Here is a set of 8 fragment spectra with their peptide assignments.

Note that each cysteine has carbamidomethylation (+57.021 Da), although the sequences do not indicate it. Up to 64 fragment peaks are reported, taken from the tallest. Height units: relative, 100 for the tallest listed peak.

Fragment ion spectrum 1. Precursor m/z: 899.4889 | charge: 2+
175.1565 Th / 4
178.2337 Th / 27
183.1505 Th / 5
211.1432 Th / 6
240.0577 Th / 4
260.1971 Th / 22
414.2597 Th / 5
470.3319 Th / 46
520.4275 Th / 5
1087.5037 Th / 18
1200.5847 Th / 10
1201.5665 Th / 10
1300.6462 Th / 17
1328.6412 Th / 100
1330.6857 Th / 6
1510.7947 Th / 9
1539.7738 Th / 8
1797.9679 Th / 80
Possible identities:
* LTQEDRDTQLQPLLK [fairly confident]
Modified residues: none
Chemical formula: C77H132N22O27
Bond coverage: 4 of 14
Precursor neutral mass: 1796.963 Da
Order not shown by the fragments: L1-Q9, P12-L13, L14-K15
Labelled peaks:
183.1505  int PL-CO
211.1432  int PL
260.1971  y2
470.3319  y4
1087.5037  b9
1200.5847  b10
1300.6462  a11
1328.6412  b11
1797.9679  parent

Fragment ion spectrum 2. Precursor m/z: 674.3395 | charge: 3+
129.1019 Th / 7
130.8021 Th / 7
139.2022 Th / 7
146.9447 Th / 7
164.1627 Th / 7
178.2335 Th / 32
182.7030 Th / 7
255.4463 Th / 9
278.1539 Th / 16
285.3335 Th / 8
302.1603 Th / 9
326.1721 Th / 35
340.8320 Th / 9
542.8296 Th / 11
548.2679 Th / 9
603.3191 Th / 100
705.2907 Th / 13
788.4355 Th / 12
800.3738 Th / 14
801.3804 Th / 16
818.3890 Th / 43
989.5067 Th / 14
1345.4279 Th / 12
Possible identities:
* EFYHQLLTSDLAPVEMK [fairly confident]
Modified residues: none
Chemical formula: C92H141N21O28S
Bond coverage: 5 of 16
Precursor neutral mass: 2019.997 Da
Order not shown by the fragments: E1-Q5, L7-T8, S9-A12, P13-E15, M16-K17
Labelled peaks:
129.1019  y1-H2O
278.1539  y2
302.1603  y5++
326.1721  int PVE
603.3191  y5
705.2907  b5
800.3738  b6-H2O
818.3890  b6
989.5067  y9

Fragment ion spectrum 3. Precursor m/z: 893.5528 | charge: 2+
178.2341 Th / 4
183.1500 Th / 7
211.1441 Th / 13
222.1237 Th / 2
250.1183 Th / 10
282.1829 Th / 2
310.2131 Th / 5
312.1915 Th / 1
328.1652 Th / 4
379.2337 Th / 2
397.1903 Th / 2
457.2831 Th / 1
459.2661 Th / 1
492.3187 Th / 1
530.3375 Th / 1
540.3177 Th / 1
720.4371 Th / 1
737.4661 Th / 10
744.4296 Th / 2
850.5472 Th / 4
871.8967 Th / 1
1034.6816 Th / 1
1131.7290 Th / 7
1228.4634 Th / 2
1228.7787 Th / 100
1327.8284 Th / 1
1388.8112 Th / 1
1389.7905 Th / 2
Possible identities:
* FTPIVPPAILPPALAIR [fairly confident]
Modified residues: none
Chemical formula: C88H144N20O19
Bond coverage: 6 of 16
Precursor neutral mass: 1785.091 Da
Order not shown by the fragments: F1-I4, A8-I9, P11-R17
Labelled peaks:
183.1500  int PI-CO
211.1441  int PI
282.1829  int PAI
310.2131  int PIV
312.1915  int TPI
328.1652  b3-H2O
379.2337  int PPAI
459.2661  b4
492.3187  int PPAIL
540.3177  b5-H2O
720.4371  y7-NH3
737.4661  y7
850.5472  y8
1034.6816  y10
1131.7290  y11
1228.7787  y12
1327.8284  y13

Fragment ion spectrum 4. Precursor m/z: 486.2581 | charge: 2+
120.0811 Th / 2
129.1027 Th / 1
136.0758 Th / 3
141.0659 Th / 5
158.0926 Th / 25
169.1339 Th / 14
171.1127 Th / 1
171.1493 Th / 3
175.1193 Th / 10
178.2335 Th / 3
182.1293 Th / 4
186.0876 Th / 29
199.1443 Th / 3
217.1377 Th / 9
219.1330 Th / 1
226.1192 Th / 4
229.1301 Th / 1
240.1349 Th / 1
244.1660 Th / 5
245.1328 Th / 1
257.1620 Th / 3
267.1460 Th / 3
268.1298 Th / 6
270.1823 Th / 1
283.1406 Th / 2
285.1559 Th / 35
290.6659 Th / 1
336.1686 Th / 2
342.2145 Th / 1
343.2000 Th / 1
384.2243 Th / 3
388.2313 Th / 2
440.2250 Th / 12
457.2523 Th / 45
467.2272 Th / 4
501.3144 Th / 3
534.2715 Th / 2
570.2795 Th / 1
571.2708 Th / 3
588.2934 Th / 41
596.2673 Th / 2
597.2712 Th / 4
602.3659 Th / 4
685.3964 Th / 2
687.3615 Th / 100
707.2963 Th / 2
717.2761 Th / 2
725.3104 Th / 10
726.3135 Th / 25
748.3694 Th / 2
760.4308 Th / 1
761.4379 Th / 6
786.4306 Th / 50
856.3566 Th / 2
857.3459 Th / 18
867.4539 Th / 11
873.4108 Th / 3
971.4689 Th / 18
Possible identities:
* NAVVMPGQR [confident]
Modified residues: none
Chemical formula: C40H70N14O12S
Bond coverage: 5 of 8
Precursor neutral mass: 970.502 Da
Order not shown by the fragments: N1-A2, P6-Q8
Labelled peaks:
158.0926  a2
171.1127  int AV
171.1493  int VV-CO
175.1193  y1
186.0876  b2
199.1443  int VV
229.1301  y4++
257.1620  a3
267.1460  b3-H2O
268.1298  b3-NH3
270.1823  int AVV
283.1406  int PGQ
285.1559  b3
384.2243  b4
440.2250  y4-NH3
457.2523  y4
571.2708  y5-NH3
588.2934  y5
687.3615  y6
786.4306  y7

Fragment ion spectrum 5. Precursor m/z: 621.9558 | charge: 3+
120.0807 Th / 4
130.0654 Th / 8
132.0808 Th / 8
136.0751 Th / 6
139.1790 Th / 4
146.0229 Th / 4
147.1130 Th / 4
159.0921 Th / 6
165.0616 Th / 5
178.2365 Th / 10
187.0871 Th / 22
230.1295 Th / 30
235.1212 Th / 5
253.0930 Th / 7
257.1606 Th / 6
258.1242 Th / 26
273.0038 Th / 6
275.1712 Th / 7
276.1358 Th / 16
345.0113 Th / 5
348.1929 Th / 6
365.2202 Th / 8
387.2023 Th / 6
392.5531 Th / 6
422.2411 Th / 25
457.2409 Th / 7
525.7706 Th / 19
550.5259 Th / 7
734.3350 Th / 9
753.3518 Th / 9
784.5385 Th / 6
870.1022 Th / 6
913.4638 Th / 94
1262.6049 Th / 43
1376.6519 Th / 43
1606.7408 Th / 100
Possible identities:
* AWTENPDHPHYQAAAR [fairly confident]
Modified residues: none
Chemical formula: C82H114N26O25
Bond coverage: 6 of 15
Precursor neutral mass: 1862.846 Da
Order not shown by the fragments: A1-W2, P6-D7, P9-R16
Labelled peaks:
136.0751  immonium Y
159.0921  immonium W
230.1295  a2
235.1212  int HP
253.0930  int DH
258.1242  b2
457.2409  y8++
525.7706  y9++
753.3518  y13++
913.4638  y8
1262.6049  y11
1376.6519  y12
1606.7408  y14

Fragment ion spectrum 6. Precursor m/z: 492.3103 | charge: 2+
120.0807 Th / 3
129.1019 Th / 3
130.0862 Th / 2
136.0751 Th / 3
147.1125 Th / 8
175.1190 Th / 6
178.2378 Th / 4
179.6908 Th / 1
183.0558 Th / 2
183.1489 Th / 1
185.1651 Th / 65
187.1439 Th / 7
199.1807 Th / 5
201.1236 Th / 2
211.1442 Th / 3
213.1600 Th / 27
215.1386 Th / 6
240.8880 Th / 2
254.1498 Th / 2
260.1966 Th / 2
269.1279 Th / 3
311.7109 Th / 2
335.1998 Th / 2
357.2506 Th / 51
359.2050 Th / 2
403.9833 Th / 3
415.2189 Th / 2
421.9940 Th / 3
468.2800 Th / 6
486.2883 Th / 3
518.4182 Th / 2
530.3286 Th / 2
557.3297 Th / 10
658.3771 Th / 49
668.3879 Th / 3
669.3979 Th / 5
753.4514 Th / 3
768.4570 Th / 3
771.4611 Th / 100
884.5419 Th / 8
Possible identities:
* VIITAEPLK [confident]
Modified residues: none
Chemical formula: C46H82N10O13
Bond coverage: 8 of 8
Precursor neutral mass: 982.606 Da
Order not shown by the fragments: none
Labelled peaks:
129.1019  y1-H2O
130.0862  y1-NH3
147.1125  y1
183.1489  int PL-CO
185.1651  a2
187.1439  int IT-CO
211.1442  int PL
213.1600  b2
215.1386  int IT
260.1966  y2
357.2506  y3
415.2189  int ITAE
468.2800  y4-H2O
486.2883  y4
557.3297  y5
658.3771  y6
753.4514  y7-H2O
771.4611  y7
884.5419  y8

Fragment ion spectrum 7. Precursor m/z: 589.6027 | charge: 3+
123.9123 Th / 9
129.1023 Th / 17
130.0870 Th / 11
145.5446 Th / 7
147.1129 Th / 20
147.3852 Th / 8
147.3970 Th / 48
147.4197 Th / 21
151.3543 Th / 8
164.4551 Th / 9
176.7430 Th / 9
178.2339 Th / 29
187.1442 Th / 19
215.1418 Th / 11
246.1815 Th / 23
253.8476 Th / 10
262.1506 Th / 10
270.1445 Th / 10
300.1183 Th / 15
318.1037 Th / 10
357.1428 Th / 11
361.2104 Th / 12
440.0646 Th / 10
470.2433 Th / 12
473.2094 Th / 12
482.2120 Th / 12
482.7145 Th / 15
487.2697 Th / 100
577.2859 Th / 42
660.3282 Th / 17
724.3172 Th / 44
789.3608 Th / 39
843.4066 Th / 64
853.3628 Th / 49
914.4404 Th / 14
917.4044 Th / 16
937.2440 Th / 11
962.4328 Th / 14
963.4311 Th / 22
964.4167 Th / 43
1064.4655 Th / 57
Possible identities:
* KQMVPSDGAEM(ox)SEDVK [confident]
Modified residues: oxidation on M11
Chemical formula: C71H119N19O29S2
Bond coverage: 8 of 15
Precursor neutral mass: 1765.786 Da
Order not shown by the fragments: K1-V4, P5-G8, S12-E13
Labelled peaks:
129.1023  y1-H2O
130.0870  y1-NH3
147.1129  y1
246.1815  y2
300.1183  int PSD
357.1428  int PSDG
361.2104  y3
470.2433  b4-NH3
482.2120  y9-H2O++
482.7145  y9-H2O++ isotope
487.2697  b4
577.2859  y5
724.3172  y6
789.3608  y7-CH4SO
843.4066  b8
853.3628  y7
914.4404  b9

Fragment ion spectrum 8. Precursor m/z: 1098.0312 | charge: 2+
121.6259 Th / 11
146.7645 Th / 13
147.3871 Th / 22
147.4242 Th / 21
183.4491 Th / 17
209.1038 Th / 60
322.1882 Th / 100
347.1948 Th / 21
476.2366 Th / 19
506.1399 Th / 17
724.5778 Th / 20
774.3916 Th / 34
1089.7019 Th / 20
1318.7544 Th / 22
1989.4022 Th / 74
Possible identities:
* AHLVFDMHQQVDGLQEAEK [fairly confident]
Modified residues: none
Chemical formula: C95H147N27O31S
Bond coverage: 4 of 18
Precursor neutral mass: 2194.048 Da
Order not shown by the fragments: A1-H2, V4-Q15, A17-K19
Labelled peaks:
209.1038  b2
322.1882  b3
347.1948  y3
476.2366  y4

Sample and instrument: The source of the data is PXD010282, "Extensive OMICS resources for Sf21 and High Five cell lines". Species listed for the study: Spodoptera frugiperda and Trichoplusia ni. The protease used was trypsin. Charge deconvolution was applied to those fragments whose charge was readable.